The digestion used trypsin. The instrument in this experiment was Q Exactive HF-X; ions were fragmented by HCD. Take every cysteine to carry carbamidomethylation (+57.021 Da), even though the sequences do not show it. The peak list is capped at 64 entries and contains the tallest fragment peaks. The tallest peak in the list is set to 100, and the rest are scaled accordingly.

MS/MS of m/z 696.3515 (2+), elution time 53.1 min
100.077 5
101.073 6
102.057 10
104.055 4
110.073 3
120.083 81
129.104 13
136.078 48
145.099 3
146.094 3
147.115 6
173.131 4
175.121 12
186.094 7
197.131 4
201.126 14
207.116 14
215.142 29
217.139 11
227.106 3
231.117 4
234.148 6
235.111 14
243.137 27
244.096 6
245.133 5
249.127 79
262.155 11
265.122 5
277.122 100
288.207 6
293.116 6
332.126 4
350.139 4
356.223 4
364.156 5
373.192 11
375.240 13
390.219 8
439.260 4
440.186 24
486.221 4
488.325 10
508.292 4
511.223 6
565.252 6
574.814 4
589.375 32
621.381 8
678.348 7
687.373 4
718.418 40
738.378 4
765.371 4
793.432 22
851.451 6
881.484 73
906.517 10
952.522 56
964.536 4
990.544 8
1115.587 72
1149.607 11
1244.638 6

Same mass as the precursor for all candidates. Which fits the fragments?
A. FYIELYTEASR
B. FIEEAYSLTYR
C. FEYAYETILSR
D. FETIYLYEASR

FEYAYETILSR, option C. Matching b and y ions: 3 for A, 2 for B, 13 for C and 6 for D.

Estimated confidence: fairly high
Peak identities: y1 (175.121) | y2 (262.155) | y3 (375.240) | y4 (488.325) | y5 (589.375) | y6 (718.418) | y7 (881.484) | y8 (952.522) | y9 (1115.587) | y10 (1244.638) | b2 (277.122) | b3 (440.186) | b4 (511.223) | a2 (249.127) | LS-CO internal (173.131) | TI-H2O internal (197.131) | LS internal (201.126) | YA-CO internal (207.116) | TI internal (215.142) | YA internal (235.111) | EY-CO internal (265.122) | EY internal (293.116) | EYA internal (364.156) | immonium E (102.057) | immonium F (120.083) | immonium Y (136.078)